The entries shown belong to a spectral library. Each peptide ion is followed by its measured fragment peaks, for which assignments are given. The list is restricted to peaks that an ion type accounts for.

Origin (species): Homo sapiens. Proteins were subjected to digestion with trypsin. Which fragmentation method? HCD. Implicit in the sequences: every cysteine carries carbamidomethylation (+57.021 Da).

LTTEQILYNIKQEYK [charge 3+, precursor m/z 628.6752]
129.102:21 [y1-H2O] 130.087:8 [y1-NH3] 136.075:28 [imm Y] 147.113:21 [y1] 185.092:10 [int. TT-H2O] 187.144:100 [a2] 197.128:40 [b2-H2O] 203.103:26 [int. TT] 213.086:8 [int. TE-H2O] 215.139:75 [b2]
231.097:26 [int. TE] 258.110:7 [int. EQ] 277.153:9 [int. LY] 298.176:24 [b3-H2O] 310.176:84 [y2] 359.157:32 [int. TEQ] 421.215:6 [y3-H2O] 439.219:8 [y3] 472.241:7 [int. TEQI] 543.287:6 [y8^2+]
567.276:19 [y4] 656.373:9 [y10^2+] 695.375:9 [y5] 711.894:6 [y11-NH3^2+] 712.389:7 [y11-NH3^2+ 13C] 720.398:22 [y11^2+] 784.925:10 [y12^2+] 835.440:47 [y13^2+] 885.964:22 [y14^2+] 922.502:25 [y7]
1085.571:42 [y8] 1198.643:28 [y9]
Est. probability: 0.99

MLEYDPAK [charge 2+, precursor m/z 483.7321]
70.066:16 [imm P] 84.045:9 [imm E-H2O] 84.081:33 [imm K-NH3] 86.097:100 [imm L/I] 88.040:6 [imm D] 102.055:11 [imm E] 104.053:59 [imm M] 129.102:27 [y1-H2O] 130.086:14 [y1-NH3] 136.075:25 [imm Y]
141.102:5 [int. PA-CO] 147.113:29 [y1] 169.097:5 [int. PA] 201.123:17 [y2-NH3] 213.087:1 [int. DP] 215.139:7 [int. LE-CO] 217.136:93 [a2] 243.133:7 [int. LE] 245.131:17 [b2] 251.102:14 [int. YD-CO]
279.097:2 [int. YD] 284.123:2 [int. DPA] 297.191:4 [y3-H2O] 315.202:57 [y3] 374.174:4 [b3] 408.140:2 [int. EYD] 430.226:4 [y4] 593.291:11 [y5] 704.326:4 [y6-H2O] 722.332:27 [y6]
835.414:11 [y7]
Est. probability: 0.99

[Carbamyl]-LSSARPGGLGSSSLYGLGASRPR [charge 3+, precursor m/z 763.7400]
173.128:40 [int. SL-CO] 175.119:39 [y1] 201.123:27 [int. SL] 226.118:10 [b2-H2O] 244.128:13 [b2] 272.171:45 [y2] 313.148:12 [b3-H2O] 322.185:20 [y6^2+] 407.236:23 [y8^2+] 488.769:36 [y9^2+]
498.275:13 [y4-NH3] 515.299:11 [y4] 558.299:46 [b5] 626.337:46 [y6-NH3] 643.364:45 [y6] 704.369:10 [y14^2+] 739.409:19 [y7-NH3] 752.388:10 [y15-NH3^2+] 756.450:19 [y7] 757.735:40 [precursor-H2O^3+]
758.068:79 [precursor-NH3^3+] 796.441:56 [y8-NH3] 813.469:61 [y8] 857.943:14 [y18-NH3^2+] 866.459:100 [y18^2+] 882.475:12 [b9] 935.999:12 [y19-NH3^2+] 939.490:16 [b10] 959.505:43 [y9-NH3] 976.529:31 [y9]
1009.512:20 [b21^2+] 1015.031:12 [y21-NH3^2+] 1026.534:24 [b11] 1058.550:38 [y22-NH3^2+] 1067.058:22 [y22^2+] 1113.560:11 [b12] 1172.591:14 [a13] 1182.569:46 [b13-H2O] 1200.587:59 [b13] 1285.685:18 [a14]
1313.686:46 [b14] 1476.737:10 [b15] 1533.754:16 [b16] 1534.764:18 [b16 13C]
Est. probability: 0.99

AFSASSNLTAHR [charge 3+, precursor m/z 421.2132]
110.072:3 [imm H] 120.081:100 [imm F] 131.082:21 [int. SA-CO] 147.077:2 [int. SS-CO] 157.061:3 [int. SS-H2O] 158.093:1 [y1-NH3] 159.077:19 [int. SA] 175.072:2 [int. SS] 175.119:19 [y1] 191.118:74 [a2]
202.082:4 [int. SN] 207.113:4 [int. FS-CO] 209.104:2 [int. AH] 217.099:2 [int. FS-H2O] 219.113:17 [b2] 228.099:5 [int. SAS-H2O] 235.108:3 [int. FS] 242.636:2 [y4^2+] 246.109:5 [int. SAS] 271.105:2 [int. SSN-H2O]
288.135:5 [b3-H2O] 289.113:4 [int. SSN] 294.167:1 [y2-H2O] 295.152:3 [y2-NH3] 299.178:2 [y5^2+] 306.145:4 [b3] 312.179:13 [y2] 347.687:2 [y6-NH3^2+] 356.200:5 [y6^2+] 359.172:1 [b4-H2O]
366.188:2 [y3-NH3] 383.216:31 [y3] 390.709:3 [y7-H2O^2+] 391.205:4 [y7-NH3^2+] 399.715:9 [y7^2+] 402.199:1 [int. SSNL] 434.226:6 [y8-H2O^2+] 434.721:8 [y8-NH3^2+] 443.231:25 [y8^2+] 466.254:2 [y4-H2O]
467.238:3 [y4-NH3] 469.744:3 [y9-H2O^2+] 470.241:4 [y9-NH3^2+] 478.750:12 [y9^2+] 484.264:67 [y4] 513.262:5 [y10-H2O^2+] 513.757:7 [y10-NH3^2+] 522.267:22 [y10^2+] 579.343:2 [y5-H2O] 586.794:2 [y11-H2O^2+]
595.801:2 [y11^2+] 597.349:24 [y5] 647.278:3 [b7-H2O] 694.368:4 [y6-NH3] 711.392:20 [y6] 780.412:1 [y7-H2O] 781.402:4 [y7-NH3] 798.423:21 [y7] 867.440:3 [y8-H2O] 868.431:5 [y8-NH3]
885.456:31 [y8] 956.497:3 [y9]
Est. probability: 0.99